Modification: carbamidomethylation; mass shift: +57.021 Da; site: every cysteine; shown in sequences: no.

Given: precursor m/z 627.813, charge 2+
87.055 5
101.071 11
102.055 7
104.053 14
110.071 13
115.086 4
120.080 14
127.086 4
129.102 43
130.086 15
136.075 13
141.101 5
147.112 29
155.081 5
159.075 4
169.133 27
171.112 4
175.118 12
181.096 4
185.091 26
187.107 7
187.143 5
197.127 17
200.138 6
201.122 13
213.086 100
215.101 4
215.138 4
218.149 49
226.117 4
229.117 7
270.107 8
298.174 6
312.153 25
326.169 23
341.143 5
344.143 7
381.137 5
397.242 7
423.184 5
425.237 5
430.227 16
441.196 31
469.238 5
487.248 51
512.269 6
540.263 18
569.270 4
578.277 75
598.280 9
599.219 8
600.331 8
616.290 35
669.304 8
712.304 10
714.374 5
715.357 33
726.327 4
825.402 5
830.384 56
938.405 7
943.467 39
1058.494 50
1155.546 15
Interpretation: VPDIDVEGPDAK
How sure: secure, 99%
Other possibilities: none
Modifications: none
Monoisotopic mass: 1253.6139 Da
Bonds covered: 10 of 11
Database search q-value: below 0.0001
Protein: AHNAK nucleoprotein (AHNAK, A0A671VWS5)
Location: 2854-2865
Taxon: Sparus aurata
Peak assignments:
ion	m/z
y1	147.112
y2	218.149
y4	430.227
y5	487.248
y6	616.290
y7	715.357
y8	830.384
y9	943.467
y10	1058.494
y11	1155.546
y11^2	578.277
b2	197.127
b3	312.153
b4	425.237
b5	540.263
b8	825.402
y1-18	129.102
y1-17	130.086
y2-18	200.138
y2-17	201.122
y5-18	469.238
y6-18	598.280
y11-18^2	569.270
a2	169.133
a4	397.242
a5	512.269
int(GP-28)	127.086
int(GP)	155.081
int(PD-28)	185.091
int(DV-28)	187.107
int(PD)	213.086
int(DV)	215.101
int(DI)	229.117
int(GPD)	270.107
int(PDI)	326.169
int(GPDA)	341.143
int(DID)	344.143
int(PDID)	441.196
int(PDIDVE)	669.304
imm E	102.055

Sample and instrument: Species of origin: Sparus aurata. Experimental condition: material: skin mucus; treatment: hypoxia. Enzyme: trypsin. MS used: Q Exactive.